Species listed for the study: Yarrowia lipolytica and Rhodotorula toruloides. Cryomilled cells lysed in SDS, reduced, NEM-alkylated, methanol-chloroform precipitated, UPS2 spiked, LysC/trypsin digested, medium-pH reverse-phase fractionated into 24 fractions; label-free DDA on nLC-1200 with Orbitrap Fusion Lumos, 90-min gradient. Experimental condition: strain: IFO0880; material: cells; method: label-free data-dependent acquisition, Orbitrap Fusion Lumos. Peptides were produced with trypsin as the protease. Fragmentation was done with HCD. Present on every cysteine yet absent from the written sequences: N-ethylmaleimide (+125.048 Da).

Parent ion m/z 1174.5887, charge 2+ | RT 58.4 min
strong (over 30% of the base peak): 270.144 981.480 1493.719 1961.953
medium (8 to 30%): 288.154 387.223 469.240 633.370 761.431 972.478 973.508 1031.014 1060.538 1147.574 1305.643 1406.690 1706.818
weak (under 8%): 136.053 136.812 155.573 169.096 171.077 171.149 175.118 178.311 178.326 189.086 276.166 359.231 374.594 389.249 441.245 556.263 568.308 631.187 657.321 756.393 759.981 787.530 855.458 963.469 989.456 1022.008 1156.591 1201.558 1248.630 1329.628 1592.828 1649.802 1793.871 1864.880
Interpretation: STVVPASGGVSTGTSSPDQPFLTR - 99%
Mods: none; Formula: C100H162N28O37; Monoisotopic mass: 2347.1656 Da; Precursor error: -1.2 ppm; Cleavages seen: 20 of 23; Precursor neutral mass: 2347.163 Da; Residues the ladder does not order: S1-T2, P17-D18, P20-F21
Assignments: 169.10 -> int(PA), 171.08 -> b2-H2O, 175.12 -> y1, 189.09 -> b2, 270.14 -> b3-H2O, 276.17 -> y2, 288.15 -> b3, 359.23 -> a4, 387.22 -> b4, 389.25 -> y3, 469.24 -> int(PASGGV), 633.37 -> y5, 756.39 -> b9, 761.43 -> y6, 855.46 -> b10, 972.48 -> y20-H2O 2+, 973.51 -> y8, 981.48 -> y20 2+, 1022.01 -> y21-H2O 2+, 1031.01 -> y21 2+, 1060.54 -> y9, 1147.57 -> y10, 1248.63 -> y11, 1305.64 -> y12, 1406.69 -> y13, 1493.72 -> y14, 1649.80 -> y16, 1706.82 -> y17, 1793.87 -> y18, 1864.88 -> y19, 1961.95 -> y20